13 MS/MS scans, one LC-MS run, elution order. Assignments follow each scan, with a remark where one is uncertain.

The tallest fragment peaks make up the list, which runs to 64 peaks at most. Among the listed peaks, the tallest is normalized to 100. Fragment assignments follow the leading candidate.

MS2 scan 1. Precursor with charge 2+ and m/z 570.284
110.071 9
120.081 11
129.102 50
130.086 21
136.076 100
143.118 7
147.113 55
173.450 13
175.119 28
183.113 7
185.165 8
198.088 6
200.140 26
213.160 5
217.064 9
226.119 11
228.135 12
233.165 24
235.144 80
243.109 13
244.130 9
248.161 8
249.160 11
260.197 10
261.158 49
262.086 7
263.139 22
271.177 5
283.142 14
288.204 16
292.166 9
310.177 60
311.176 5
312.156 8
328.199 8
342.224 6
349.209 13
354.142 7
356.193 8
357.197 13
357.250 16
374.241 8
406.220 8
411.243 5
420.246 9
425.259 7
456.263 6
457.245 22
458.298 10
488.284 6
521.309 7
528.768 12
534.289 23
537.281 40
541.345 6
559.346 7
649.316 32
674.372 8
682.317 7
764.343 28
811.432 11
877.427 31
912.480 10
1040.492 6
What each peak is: y1-18 = 129.102, y1-17 = 130.086, imm(Y) = 136.076, y1 = 147.113, a2 = 235.144, y2 = 248.161, b2 = 263.139, y3 = 349.209, y4 = 420.246, y5 = 534.289, y6 = 649.316, y7 = 764.343, y8 = 877.427, y9 = 1040.492
Best hit: VYLDN(deam)NATTK
Estimated confidence: 95%
Not ruled out: nothing close
Explained intensity: 43%; Residues the ladder does not order: none

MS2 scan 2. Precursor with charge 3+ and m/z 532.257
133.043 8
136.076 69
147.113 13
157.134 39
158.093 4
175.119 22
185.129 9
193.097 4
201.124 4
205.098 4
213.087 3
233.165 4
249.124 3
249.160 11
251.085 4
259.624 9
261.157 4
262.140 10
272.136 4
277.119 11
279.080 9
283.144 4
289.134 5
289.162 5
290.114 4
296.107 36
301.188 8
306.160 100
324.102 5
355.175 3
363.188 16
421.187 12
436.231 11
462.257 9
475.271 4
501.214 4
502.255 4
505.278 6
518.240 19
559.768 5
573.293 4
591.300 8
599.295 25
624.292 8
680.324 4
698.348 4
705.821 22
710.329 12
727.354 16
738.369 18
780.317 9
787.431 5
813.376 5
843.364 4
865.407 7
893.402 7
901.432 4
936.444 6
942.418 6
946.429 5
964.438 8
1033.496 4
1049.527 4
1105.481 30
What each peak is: imm(Y) = 136.076, a2 = 157.134, y1-17 = 158.093, y1 = 175.119, b2 = 185.129, internal SI = 201.124, internal PN(deam) = 213.087, y4^2+ = 259.624, internal DR = 272.136, y2-17 = 289.134, y2 = 306.160, y3 = 421.187, y4-17 = 501.214, y8^2+ = 502.255, y4 = 518.240, y9^2+ = 559.768, y10^2+ = 624.292, y11^2+ = 705.821, a8 = 936.444, b8-18 = 946.429, b8 = 964.438
Best hit: ALYEDRESIPN(deam)MR
Estimated confidence: 99%
Not ruled out: nothing close
Explained intensity: 49%; Residues the ladder does not order: A1-L2, R6-S8

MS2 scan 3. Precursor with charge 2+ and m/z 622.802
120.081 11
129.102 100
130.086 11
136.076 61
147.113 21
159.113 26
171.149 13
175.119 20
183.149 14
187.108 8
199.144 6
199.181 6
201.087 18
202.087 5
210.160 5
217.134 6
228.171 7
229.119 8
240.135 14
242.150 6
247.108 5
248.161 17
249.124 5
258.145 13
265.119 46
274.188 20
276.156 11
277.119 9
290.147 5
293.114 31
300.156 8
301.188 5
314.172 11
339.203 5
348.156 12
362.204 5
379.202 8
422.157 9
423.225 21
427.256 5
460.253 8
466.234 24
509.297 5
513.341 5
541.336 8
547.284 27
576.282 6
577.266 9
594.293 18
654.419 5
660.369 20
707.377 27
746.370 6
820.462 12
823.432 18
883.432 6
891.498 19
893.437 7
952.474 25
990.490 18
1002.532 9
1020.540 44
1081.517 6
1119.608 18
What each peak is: imm(F) = 120.081, y1-18 = 129.102, y1-17 = 130.086, imm(Y) = 136.076, y1 = 147.113, a2 = 159.113, b2 = 187.108, y4 = 362.204, y8 = 883.432
Best hit: SVSSPFNYTGGK picked at isotope +1
Estimated confidence: 60%
Not ruled out: nothing close

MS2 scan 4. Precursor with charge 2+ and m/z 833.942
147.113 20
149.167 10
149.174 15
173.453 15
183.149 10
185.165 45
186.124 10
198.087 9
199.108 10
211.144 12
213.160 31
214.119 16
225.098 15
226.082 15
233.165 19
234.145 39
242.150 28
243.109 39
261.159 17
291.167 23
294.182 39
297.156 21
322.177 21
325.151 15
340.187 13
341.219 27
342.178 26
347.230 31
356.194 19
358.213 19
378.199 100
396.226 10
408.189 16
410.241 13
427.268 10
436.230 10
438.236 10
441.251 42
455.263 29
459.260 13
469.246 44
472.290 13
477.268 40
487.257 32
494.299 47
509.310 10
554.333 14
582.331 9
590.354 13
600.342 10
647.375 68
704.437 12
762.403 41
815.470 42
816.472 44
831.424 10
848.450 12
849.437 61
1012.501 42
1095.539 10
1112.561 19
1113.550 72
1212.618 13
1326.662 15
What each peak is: y1 = 147.113, a2 = 185.165, internal NV-28 = 186.124, b2 = 213.160, internal NV = 214.119, y2 = 234.145, internal LQ = 242.150, internal QN = 243.109, y3 = 291.167, b3 = 341.219, internal QNV = 342.178, internal LQN = 356.194, y4 = 378.199, a4 = 427.268, b4-17 = 438.236, b4 = 455.263, y5-18 = 459.260, y5 = 477.268, b5 = 554.333, y6 = 590.354, y7 = 647.375, y8 = 762.403, y9-18 = 831.424, y9 = 849.437, y10 = 1012.501, y11-18 = 1095.539, y11 = 1113.550, y12 = 1212.618, y13 = 1326.662
Best hit: VLQNVTYSN(deam)GLVSGSK
Estimated confidence: 90%
Not ruled out: nothing close
Explained intensity: 56%; Residues the ladder does not order: V1-L2

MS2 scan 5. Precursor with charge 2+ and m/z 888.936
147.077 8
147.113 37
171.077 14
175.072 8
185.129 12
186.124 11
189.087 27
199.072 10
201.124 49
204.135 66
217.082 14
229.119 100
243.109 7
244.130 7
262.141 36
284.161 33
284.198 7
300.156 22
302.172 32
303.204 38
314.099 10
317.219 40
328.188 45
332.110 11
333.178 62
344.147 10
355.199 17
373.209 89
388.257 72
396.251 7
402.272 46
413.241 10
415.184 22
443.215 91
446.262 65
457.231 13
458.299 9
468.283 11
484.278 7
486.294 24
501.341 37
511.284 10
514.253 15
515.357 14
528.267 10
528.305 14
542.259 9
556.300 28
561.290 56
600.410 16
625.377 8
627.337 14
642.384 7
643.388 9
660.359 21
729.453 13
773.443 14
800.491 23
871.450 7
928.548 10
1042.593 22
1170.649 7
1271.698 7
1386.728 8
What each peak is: a2 = 147.077, y1 = 147.113, b2 = 175.072, y2-18 = 186.124, y2 = 204.135, internal VIA = 284.198, internal AEV = 300.156, internal N(deam)TD-18 = 314.099, y3 = 317.219, internal N(deam)TD = 332.110, y4 = 388.257, internal AEVI = 413.241, y5 = 501.341, y6 = 600.410, y7 = 729.453, y8 = 800.491, y9 = 928.548, y10 = 1042.593, y11 = 1170.649, y12 = 1271.698, y13 = 1386.728
Best hit: SSN(deam)TDTQNQAEVIALGK
Estimated confidence: 95%
Not ruled out: nothing close
Explained intensity: 28%; Residues the ladder does not order: N3-T4

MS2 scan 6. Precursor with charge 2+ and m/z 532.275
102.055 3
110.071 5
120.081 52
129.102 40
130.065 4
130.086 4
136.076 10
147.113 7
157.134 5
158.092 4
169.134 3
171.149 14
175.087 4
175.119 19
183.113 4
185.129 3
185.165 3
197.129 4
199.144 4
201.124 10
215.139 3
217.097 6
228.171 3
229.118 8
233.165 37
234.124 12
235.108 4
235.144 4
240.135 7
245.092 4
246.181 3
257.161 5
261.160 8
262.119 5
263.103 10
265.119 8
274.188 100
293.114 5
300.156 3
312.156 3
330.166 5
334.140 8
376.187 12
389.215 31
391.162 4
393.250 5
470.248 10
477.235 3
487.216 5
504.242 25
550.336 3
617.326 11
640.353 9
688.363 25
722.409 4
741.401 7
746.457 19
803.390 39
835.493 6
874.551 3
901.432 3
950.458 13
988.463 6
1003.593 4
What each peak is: imm(F) = 120.081, internal AL-28 = 157.134, y1-17 = 158.092, y1 = 175.119, internal AL = 185.129, internal LN(deam)-28 = 201.124, internal LN(deam) = 229.118, a2 = 233.165, internal FD-28 = 235.108, y2-17 = 257.161, b2 = 261.160, internal FD = 263.103, y2 = 274.188, internal DAL = 300.156, internal FDA = 334.140, b3 = 376.187, y3 = 389.215, y4-17 = 487.216, y4 = 504.242, y5 = 617.326, y6 = 688.363, y7 = 803.390, y8 = 950.458
Best hit: IFDALN(deam)DVR
Estimated confidence: 99%
Not ruled out: nothing close
Explained intensity: 63%; Residues the ladder does not order: none

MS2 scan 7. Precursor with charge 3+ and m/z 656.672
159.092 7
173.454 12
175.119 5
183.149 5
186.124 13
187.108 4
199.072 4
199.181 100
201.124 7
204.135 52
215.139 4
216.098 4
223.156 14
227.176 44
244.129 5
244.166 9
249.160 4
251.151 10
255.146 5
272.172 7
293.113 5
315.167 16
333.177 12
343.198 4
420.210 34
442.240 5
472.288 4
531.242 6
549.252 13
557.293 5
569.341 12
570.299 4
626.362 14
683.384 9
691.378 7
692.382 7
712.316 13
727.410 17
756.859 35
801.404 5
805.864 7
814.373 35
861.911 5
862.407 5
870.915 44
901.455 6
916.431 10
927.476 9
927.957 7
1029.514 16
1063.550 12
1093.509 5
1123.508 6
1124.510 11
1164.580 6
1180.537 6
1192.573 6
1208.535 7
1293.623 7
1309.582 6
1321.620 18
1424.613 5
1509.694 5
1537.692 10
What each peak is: y2-18 = 186.124, y2-17 = 187.108, a2 = 199.181, y2 = 204.135, internal SQ = 216.098, b2 = 227.176, internal YE = 293.113, y3-18 = 315.167, y3 = 333.177, y4 = 420.210, internal LN(deam)GR = 442.240, y5-18 = 531.242, y5 = 549.252, y6 = 712.316, y13^2+ = 756.859, y14-17^2+ = 805.864, y14^2+ = 814.373, y15-18^2+ = 861.911, y15-17^2+ = 862.407, y15^2+ = 870.915
Best hit: ILLN(deam)GRLQMSQYESEGK picked at isotope +1
Estimated confidence: 90%
Not ruled out: nothing close
Explained intensity: 57%; Residues the ladder does not order: G5-Q11, G16-K17

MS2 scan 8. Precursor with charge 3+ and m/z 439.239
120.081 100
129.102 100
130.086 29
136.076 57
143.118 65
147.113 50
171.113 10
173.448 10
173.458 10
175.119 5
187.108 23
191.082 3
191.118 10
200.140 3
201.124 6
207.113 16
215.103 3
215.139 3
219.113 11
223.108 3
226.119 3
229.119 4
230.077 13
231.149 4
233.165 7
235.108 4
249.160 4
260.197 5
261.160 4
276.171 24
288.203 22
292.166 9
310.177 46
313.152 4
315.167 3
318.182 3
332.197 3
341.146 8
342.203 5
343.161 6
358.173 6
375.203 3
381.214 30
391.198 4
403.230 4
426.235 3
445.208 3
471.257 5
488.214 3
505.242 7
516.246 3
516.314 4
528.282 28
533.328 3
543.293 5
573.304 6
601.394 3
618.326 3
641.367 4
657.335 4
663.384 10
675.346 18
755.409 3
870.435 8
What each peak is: imm(F) = 120.081, y1-18 = 129.102, y1-17 = 130.086, imm(Y) = 136.076, a2 = 143.118, y1 = 147.113, b2 = 171.113, internal FA-28 = 191.118, internal AY-28 = 207.113, internal FA = 219.113, internal N(deam)N = 230.077, internal LF-28 = 233.165, internal AY = 235.108, internal LF = 261.160, internal FK = 276.171, y2-18 = 292.166, y2 = 310.177, b3 = 318.182, internal IFA = 332.197, internal N(deam)NI = 343.161, internal KN(deam)N = 358.173, internal NIF = 375.203, y3 = 381.214, internal FKN(deam) = 391.198, internal KN(deam)NI = 471.257, internal FKN(deam)N = 505.242, y4 = 528.282, b5-18 = 543.293, y9^2+ = 573.304, y5 = 641.367, b6-18 = 657.335, b6 = 675.346, y6 = 755.409, y7 = 870.435
Best hit: GLFKN(deam)NIFAYK
Estimated confidence: 90%
Not ruled out: GLFKNN(deam)IFAYK (5%)
Same sequence; the site is what is uncertain.
Explained intensity: 80%; Residues the ladder does not order: G1-L2

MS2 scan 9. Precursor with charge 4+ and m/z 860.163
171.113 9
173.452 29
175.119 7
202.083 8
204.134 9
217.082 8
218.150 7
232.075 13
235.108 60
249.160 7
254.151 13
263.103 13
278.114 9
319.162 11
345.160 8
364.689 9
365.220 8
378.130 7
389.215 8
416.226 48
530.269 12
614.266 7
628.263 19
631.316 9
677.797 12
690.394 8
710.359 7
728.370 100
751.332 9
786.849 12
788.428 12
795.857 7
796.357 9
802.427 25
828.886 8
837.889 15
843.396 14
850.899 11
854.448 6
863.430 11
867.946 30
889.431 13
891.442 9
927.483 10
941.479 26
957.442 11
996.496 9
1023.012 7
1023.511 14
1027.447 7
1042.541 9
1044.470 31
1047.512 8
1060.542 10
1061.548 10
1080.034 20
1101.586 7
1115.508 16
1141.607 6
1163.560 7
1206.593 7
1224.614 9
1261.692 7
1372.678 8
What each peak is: b2 = 171.113, y1 = 175.119, internal SN = 202.083, internal YA = 235.108, internal YN = 278.114, y7^2+ = 364.689, y4 = 416.226, y5 = 530.269, y6 = 631.316, y7-18 = 710.359, y7 = 728.370, b16^2+ = 802.427, y8 = 843.396, b17^2+ = 867.946, b18^2+ = 941.479, y9 = 957.442, b19^2+ = 1023.012, b19^2+ iso1 = 1023.511, y10-17 = 1027.447, y10 = 1044.470, b20^2+ = 1080.034, y11 = 1115.508, b12 = 1261.692
Best hit: IGISNPTKLEAHN(deam)GGLMFYNYASNDPTNPSGR picked at isotope +1
Estimated confidence: 85%
Not ruled out: nothing close
Explained intensity: 54%; Residues the ladder does not order: I1-G2, I3-H12, N13-L16, P29-G31

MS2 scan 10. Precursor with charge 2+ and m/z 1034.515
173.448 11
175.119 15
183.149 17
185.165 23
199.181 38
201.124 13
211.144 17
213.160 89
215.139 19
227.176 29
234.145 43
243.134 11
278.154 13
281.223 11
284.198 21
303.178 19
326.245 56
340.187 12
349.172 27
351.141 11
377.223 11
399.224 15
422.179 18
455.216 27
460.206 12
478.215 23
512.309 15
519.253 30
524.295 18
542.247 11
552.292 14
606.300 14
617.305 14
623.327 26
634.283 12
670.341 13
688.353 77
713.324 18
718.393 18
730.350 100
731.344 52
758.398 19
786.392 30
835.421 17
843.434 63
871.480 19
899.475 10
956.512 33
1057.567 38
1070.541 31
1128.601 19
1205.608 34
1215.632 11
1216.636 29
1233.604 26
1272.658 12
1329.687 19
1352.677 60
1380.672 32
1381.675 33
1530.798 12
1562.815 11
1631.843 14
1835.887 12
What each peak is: y2 = 234.145, internal PLE = 340.187, y3 = 349.172, b4-17 = 351.141, b5-17 = 422.179, internal PLED = 455.216, y4-18 = 460.206, y4 = 478.215, a6 = 524.295, internal PLEDS = 542.247, b6 = 552.292, b7-17 = 606.300, b12^2+ = 617.305, b7 = 623.327, y6-18 = 670.341, y6 = 688.353, a8 = 758.398, b8 = 786.392, y7 = 835.421, a9 = 871.480, b9 = 899.475, b11 = 1070.541, a12 = 1205.608, b12 = 1233.604, a13 = 1352.677, b13 = 1380.672, b13 iso1 = 1381.675
Best hit: RD(-h2o)GGAIAYLGNYFPLEDSK
Estimated confidence: 85%
Not ruled out: nothing close
Explained intensity: 42%; Residues the ladder does not order: R1-I6, G10-N11, P14-L15, S18-K19

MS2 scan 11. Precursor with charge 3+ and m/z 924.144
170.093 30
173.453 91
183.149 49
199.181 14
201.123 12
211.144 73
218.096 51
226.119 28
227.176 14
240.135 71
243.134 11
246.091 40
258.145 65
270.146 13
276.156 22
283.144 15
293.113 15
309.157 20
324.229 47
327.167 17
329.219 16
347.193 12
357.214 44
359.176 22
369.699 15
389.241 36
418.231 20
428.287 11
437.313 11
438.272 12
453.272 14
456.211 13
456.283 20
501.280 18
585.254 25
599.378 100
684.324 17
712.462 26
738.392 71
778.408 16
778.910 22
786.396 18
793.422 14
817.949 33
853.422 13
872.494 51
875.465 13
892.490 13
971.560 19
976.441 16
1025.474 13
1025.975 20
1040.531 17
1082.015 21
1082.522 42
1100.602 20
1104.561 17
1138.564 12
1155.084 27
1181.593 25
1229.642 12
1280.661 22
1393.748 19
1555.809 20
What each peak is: internal PGA = 226.119, b3-18 = 240.135, b3 = 258.145, y2 = 276.156, internal LPI = 324.229, internal PGAT = 327.167, a4 = 329.219, b4 = 357.214, y3 = 389.241, internal LPIL = 437.313, internal PILE = 453.272, internal PGATE = 456.211, internal PGATEE = 585.254, y5 = 599.378, y6 = 712.462, y14^2+ = 778.408, y14^2+ iso1 = 778.910, y7 = 872.494, y8 = 971.560, y9 = 1100.602, y10 = 1229.642, y14 = 1555.809
Best hit: GSIVIYESTVYPGATEEVC(cam)LPILEK picked at isotope +3
Estimated confidence: 90%
Not ruled out: nothing close
Explained intensity: 40%; Residues the ladder does not order: G1-I3, I5-Y11, P12-T15, P21-I22, E24-K25

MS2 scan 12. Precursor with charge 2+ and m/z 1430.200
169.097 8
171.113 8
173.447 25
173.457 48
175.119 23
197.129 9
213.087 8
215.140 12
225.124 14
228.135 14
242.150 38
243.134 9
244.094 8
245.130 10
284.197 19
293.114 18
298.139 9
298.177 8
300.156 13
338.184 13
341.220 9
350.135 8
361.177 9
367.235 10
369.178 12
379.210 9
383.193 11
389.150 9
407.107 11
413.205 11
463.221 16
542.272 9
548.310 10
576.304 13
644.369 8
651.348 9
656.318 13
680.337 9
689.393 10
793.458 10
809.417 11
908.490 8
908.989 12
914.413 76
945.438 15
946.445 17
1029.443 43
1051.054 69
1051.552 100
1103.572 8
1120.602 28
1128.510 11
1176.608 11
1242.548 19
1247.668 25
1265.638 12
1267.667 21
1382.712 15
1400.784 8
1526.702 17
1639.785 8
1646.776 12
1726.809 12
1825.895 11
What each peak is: y1 = 175.119, internal LGL = 284.197, b2 = 293.114, internal ELG = 300.156, y3 = 379.210, b4 = 463.221, y4 = 542.272, a5 = 548.310, b5 = 576.304, y5 = 656.318, b6 = 689.393, y8 = 914.413, y9 = 1029.443, y10 = 1128.510, y11 = 1242.548, y14 = 1526.702, y15 = 1639.785, y16 = 1726.809, y17 = 1825.895
Best hit: YELGLLQTDVSLGNINVN(deam)GSNNYGFR picked at isotope +1
Estimated confidence: 90%
Not ruled out: nothing close
Explained intensity: 32%; Residues the ladder does not order: Y1-E2, L3-G4, Q7-D9, G13-I15, G19-N21, G24-F25

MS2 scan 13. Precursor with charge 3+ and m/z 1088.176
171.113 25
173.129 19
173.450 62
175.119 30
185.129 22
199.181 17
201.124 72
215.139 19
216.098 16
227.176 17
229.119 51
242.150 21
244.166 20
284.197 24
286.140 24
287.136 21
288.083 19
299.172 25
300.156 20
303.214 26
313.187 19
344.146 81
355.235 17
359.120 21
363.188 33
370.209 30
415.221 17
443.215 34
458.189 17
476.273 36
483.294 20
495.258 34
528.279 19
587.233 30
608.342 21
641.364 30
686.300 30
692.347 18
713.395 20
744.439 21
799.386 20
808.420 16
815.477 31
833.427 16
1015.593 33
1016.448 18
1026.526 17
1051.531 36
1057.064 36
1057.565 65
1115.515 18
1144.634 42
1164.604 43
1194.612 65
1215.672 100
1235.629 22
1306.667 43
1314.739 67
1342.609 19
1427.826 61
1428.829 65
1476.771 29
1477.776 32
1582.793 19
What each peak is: b2 = 185.129, y3 = 363.188, b4 = 415.221, y4 = 476.273, y6 = 692.347, b9 = 1016.448, b10 = 1115.515, y12 = 1342.609
Best hit: LATEIDDEEVLIDFVESGETSFESELSEK picked at isotope +2
Estimated confidence: 90%
Not ruled out: nothing close
Explained intensity: 9%; Residues the ladder does not order: L1-A2, T3-E4, I5-E9, L11-S17, G18-E23, S24-E25, S27-K29

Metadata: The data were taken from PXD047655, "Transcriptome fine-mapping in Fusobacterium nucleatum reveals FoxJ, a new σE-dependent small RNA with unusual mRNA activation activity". The biological material was derived from Fusobacterium nucleatum subsp. nucleatum ATCC 23726. The sample: strain: ATCC 23726; material: cells; genome: NZ_CP028109.1. Peptides were produced with trypsin as the protease. The mass spectrometer used was Orbitrap Fusion, with HCD as the fragmentation method.